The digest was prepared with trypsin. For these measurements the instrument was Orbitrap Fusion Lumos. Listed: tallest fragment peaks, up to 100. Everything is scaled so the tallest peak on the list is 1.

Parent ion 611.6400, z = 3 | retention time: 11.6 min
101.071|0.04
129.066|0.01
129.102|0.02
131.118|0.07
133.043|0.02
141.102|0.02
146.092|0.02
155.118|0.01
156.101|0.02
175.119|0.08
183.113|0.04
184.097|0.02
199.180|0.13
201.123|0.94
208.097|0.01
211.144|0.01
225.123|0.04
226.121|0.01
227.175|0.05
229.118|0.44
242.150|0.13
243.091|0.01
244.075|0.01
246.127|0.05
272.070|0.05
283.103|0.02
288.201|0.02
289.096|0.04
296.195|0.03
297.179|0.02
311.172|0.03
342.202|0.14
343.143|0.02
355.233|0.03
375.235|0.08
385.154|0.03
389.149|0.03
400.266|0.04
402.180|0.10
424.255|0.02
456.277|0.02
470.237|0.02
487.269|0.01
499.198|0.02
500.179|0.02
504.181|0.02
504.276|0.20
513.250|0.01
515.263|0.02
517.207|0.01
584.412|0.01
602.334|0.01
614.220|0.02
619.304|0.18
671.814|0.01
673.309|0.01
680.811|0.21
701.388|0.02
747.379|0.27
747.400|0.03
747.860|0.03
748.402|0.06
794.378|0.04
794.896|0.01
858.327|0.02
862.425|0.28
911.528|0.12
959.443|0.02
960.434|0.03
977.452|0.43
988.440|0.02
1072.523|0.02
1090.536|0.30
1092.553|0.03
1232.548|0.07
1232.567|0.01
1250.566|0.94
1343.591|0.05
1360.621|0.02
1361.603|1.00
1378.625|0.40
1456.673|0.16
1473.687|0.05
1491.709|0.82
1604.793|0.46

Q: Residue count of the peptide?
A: It contains 15 residues.

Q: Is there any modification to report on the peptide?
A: Yes: carbamidomethylation on C6.

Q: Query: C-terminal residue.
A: R = arginine.

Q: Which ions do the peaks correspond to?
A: 175.12: y1 +R, 288.20: y2 +I, 375.24: y3 +S, 504.28: y4 +E, 619.30: y5 +D, 747.40: y6 +K, 862.43: y7 +D, 977.45: y8 +D, 1090.54: y9 +L, 1250.57: y10 +C[Carbamidomethyl], 1378.63: y11 +Q, 1491.71: y12 +L, 1604.79: y13 +I, 229.12: b2 +DL, 342.20: b3 +I, 959.44: y8-H2O, 960.43: y8-NH3, 1072.52: y9-H2O, 1232.55: y10-H2O, 1360.62: y11-H2O, 1361.60: y11-NH3, 680.81: y11-H2O^2, 1473.69: y12-H2O, 201.12: a2, 199.18: int LI-CO, 227.18: int LI, 242.15: int LQ, 289.10: int QC[Carbamidomethyl], 355.23: int ILQ, 389.15: int C[Carbamidomethyl]LD, 402.18: int LQC[Carbamidomethyl], 515.26: int ILQC[Carbamidomethyl], 517.21: int QC[Carbamidomethyl]LD, 101.07: Q immonium, 133.04: C(cam) immonium

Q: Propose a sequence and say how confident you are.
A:
* DLILQC[Carbamidomethyl]LDDKDESIR	99%

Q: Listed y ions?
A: y1, y2, y3, y4, y5, y6, y7, y8, y9, y10, y11, y12 and y13.